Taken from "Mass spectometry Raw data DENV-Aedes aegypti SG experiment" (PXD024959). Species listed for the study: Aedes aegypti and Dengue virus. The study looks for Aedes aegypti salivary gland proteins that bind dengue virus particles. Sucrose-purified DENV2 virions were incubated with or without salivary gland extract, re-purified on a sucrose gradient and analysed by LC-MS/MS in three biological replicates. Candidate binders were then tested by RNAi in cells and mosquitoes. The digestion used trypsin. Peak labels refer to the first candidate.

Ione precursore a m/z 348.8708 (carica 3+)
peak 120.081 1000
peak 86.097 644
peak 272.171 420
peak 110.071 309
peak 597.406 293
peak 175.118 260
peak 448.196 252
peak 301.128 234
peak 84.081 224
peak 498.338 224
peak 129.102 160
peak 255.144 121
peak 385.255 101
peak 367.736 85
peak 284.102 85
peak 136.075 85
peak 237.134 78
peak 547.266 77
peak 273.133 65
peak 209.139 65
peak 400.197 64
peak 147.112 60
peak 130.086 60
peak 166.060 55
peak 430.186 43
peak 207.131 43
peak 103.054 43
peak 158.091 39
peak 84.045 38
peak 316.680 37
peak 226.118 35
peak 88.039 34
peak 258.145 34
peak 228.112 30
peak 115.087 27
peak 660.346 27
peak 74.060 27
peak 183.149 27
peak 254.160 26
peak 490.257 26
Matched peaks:
mz,ion
86.097,Imm-L/I
110.071,Imm-H
120.081,Imm-F
136.075,Imm-Y
158.091,y1-NH3
175.118,y1
209.139,internal-HV-CO
237.134,internal-HV
254.160,y2-H2O
255.144,y2-NH3
272.171,y2
273.133,internal-YH-CO
301.128,internal-YH
367.736,y6(2+)
385.255,y3
400.197,internal-YHV
430.186,b3-H2O
448.196,b3
498.338,y4
547.266,b4
597.406,y5
660.346,b5
ID: FYHVLIPR (prob. 99%)
Precursor error: -1.0 ppm | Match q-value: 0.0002 | Protein match: Protein YIPF (AaeL_AAEL006450, A0A1S4FDN9) | Residues: 64-71 | Species: Aedes aegypti